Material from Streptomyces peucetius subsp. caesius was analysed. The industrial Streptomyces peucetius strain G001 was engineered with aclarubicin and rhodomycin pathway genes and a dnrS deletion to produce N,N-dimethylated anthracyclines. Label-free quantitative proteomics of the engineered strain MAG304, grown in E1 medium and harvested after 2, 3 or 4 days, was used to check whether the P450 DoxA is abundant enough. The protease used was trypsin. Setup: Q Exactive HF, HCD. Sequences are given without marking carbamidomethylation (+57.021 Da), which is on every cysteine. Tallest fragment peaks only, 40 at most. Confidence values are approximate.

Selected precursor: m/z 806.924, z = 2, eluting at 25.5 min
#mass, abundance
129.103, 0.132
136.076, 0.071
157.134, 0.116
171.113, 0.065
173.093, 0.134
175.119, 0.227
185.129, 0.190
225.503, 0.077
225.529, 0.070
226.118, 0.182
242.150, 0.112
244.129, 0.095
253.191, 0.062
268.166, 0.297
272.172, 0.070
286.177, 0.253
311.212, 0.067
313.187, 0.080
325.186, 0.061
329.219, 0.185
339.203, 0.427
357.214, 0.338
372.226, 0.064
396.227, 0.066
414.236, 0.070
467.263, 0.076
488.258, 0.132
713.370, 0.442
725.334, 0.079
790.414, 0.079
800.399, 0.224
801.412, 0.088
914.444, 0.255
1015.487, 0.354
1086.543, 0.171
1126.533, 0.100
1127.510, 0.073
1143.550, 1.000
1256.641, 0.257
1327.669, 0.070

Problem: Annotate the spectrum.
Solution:
y11: 1143.55
y6: 713.37
b4-H2O: 339.20
y9: 1015.49
b4: 357.21
b3-H2O: 268.17
y12: 1256.64
y8: 914.44
b3: 286.18
y1: 175.12
y7: 800.40
b2: 185.13
a4: 329.22
int. PQ: 226.12
int. AT: 173.09
y4: 488.26
a2: 157.13
int. AIG: 242.15
y11-NH3: 1126.53
int. ATA: 244.13
int. AIGA: 313.19
y13: 1327.67
int. IG: 171.11

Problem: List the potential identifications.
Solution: IATAIGATNSPQGQQR (confidence 0.99)

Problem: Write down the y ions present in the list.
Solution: y1, y4, y6, y7, y8, y9, y11, y12 and y13.

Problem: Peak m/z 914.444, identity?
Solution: Ion y8 is the peak at m/z 914.444: the last 8 residues (NSPQGQQR), charge 1+.

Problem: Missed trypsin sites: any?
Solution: None present.

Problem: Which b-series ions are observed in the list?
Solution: b2, b3 and b4.